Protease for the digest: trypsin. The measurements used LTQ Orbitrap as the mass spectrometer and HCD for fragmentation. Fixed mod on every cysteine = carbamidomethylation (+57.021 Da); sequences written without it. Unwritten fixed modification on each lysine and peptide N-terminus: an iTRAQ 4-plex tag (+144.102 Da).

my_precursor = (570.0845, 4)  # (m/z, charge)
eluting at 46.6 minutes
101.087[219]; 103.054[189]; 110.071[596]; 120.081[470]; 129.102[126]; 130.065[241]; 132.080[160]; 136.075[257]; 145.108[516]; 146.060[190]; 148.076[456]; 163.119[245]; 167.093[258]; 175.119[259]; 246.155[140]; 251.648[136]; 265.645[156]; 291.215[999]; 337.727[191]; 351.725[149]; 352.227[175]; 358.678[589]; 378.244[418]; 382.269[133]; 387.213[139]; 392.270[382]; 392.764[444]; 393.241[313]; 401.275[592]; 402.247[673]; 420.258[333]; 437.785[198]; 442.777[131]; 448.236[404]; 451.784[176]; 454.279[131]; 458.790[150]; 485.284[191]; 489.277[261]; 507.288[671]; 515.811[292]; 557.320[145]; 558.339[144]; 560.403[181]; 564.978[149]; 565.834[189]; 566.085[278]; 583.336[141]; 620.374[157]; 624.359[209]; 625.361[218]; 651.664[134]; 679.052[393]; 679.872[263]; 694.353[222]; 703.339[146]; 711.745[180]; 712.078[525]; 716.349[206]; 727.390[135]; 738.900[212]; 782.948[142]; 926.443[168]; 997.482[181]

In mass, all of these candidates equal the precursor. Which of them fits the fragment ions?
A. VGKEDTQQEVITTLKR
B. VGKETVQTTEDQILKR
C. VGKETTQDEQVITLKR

(B)
Matched b and y ions per candidate: 3 for A, 10 for B and 4 for C.

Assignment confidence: high
Peak annotations: 175.12 y1 | 560.40 y3 | 401.28 y5 2+ | 458.79 y6 2+ | 624.36 y9 2+ | 351.73 b4 2+ | 402.25 b5 2+ | 451.78 b6 2+ | 515.81 b7 2+ | 738.90 b11 2+ | 392.76 y5-NH3 2+ | 679.87 y10-NH3 2+ | 393.24 b5-H2O 2+ | 442.78 b6-H2O 2+ | 565.83 p-NH3 4+ | 145.11 whole tag | 566.09 p-NH3 4+ M+1